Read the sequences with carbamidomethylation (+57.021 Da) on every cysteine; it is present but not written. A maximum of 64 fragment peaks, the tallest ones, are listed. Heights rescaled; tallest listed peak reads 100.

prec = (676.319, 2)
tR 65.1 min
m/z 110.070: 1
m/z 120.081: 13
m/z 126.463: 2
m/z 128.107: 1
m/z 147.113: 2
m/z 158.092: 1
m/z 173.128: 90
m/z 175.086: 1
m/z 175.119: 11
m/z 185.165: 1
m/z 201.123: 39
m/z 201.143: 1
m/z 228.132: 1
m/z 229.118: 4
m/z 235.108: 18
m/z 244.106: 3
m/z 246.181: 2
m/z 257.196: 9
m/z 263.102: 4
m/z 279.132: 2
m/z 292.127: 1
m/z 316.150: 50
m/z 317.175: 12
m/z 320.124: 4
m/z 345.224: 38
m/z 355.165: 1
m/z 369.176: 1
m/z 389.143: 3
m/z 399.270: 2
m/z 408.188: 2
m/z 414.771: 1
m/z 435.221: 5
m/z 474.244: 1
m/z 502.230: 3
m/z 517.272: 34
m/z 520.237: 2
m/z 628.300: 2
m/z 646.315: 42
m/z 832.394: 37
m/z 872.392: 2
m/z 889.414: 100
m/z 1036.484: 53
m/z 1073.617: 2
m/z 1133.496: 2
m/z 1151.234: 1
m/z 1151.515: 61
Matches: {"SLDFGWEGDGLR": "99%"}
Elemental formula: C60H86N16O20; Theoretical neutral mass: 1350.6204 Da; Bonds covered: 8 of 11; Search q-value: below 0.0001; Source protein: triacylglycerol lipase (SMACR_02199, A0A8S8ZSX2); Position in protein: 206-217; Protein's organism: Sordaria macrospora; Precursor neutral mass: 1350.623 Da
Peak labels: 175.119: y1 +R | 345.224: y3 +GL | 517.272: y5 +GD | 646.315: y6 +E | 832.394: y7 +W | 889.414: y8 +G | 1036.484: y9 +F | 1151.515: y10 +D | 201.123: b2 +SL | 316.150: b3 +D | 520.237: b5 +FG | 158.092: y1-NH3 | 628.300: y6-H2O | 408.188: y7-NH3++ | 872.392: y8-NH3 | 1133.496: y10-H2O | 502.230: b5-H2O | 173.128: a2 | 229.118: int. LD | 235.108: int. DF-CO | 244.106: int. GW | 263.102: int. DF | 320.124: int. DFG | 120.081: immonium F

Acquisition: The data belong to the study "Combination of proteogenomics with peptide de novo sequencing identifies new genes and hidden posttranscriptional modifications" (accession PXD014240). Organism: Sordaria macrospora. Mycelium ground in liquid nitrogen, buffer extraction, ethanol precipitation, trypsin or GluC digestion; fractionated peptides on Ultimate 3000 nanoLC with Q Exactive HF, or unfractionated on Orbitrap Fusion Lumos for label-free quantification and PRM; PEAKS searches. Sample details: strain: R19027 (wild type); genotype: wild type; genome: PRJNA391581; material: mycelium; time: 7 days; medium: BMM liquid medium; method: trypsin digestion, pH 8. The peptides result from digestion with trypsin.